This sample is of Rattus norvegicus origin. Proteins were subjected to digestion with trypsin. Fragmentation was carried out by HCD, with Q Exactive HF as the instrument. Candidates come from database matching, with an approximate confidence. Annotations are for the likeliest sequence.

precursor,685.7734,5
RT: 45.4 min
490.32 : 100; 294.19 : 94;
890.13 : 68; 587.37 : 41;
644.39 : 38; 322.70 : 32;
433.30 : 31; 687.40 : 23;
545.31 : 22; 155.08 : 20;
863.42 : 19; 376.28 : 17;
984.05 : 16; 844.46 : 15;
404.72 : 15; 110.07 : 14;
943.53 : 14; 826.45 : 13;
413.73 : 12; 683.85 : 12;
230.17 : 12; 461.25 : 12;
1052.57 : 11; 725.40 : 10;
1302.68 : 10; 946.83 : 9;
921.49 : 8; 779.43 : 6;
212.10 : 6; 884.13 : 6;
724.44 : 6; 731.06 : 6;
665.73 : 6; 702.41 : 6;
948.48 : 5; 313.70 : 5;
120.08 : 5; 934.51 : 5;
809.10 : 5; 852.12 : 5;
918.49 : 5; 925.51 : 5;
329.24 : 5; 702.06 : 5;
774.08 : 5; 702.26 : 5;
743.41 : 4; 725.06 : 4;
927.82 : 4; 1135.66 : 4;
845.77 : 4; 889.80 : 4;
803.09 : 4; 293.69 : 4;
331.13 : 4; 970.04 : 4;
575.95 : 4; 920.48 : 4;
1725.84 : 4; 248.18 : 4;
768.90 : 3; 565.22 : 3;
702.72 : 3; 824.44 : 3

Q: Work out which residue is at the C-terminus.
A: That is lysine (K).

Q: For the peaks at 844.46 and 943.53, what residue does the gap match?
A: Between the peaks lies a gap of 99.07, matching valine (V), for which the residue mass is 99.07.

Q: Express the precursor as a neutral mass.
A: It comes to 3423.831 Da, via (m/z − 1.00728) × 5.

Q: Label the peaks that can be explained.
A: y_3 at 490.32, y_4 2+ at 294.19, b_23 3+ at 890.13, y_4 at 587.37, y_5 at 644.39, y_5 2+ at 322.70, y_2 at 433.30, b_3 at 545.31, PG internal at 155.08, y_1 at 376.28, b_17 2+ at 984.05, b_6 at 844.46, immonium H at 110.07, b_7 at 943.53, b_6-H2O at 826.45, whole tag at 230.17, b_18 2+ at 1052.57, b_5-H2O at 725.40, b_10 at 1302.68, b_25 3+ at 946.83, b_12 2+ at 779.43, PGG internal at 212.10, b_19 3+ at 731.06, immonium F at 120.08, b_16 2+ at 934.51, b_21 3+ at 809.10, b_7-H2O at 925.51, b_1 at 329.24, b_18 3+ at 702.06, b_5 at 743.41, b_24 3+ at 927.82, SQD internal at 331.13

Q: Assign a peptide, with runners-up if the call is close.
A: (+229.16)-VSEPTTVPFDVRPGGVVHSFSQDIGPGGK(+229.16), probability 99%

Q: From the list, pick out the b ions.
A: b1, b3, b5, b6, b7, b10, b12, b16, b17, b18, b19, b21, b23, b24 and b25.

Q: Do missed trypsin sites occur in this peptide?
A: The peptide contains none.

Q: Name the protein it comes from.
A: Myeloid-derived growth factor (Mydgf, A0A8I5ZTQ0), residues 25 to 53.

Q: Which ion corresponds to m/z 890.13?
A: m/z: 890.13 | Ion: b_23 3+ | Description: the first 23 residues (VSEPTTVPFDVRPGGVVHSFSQD), charge 3+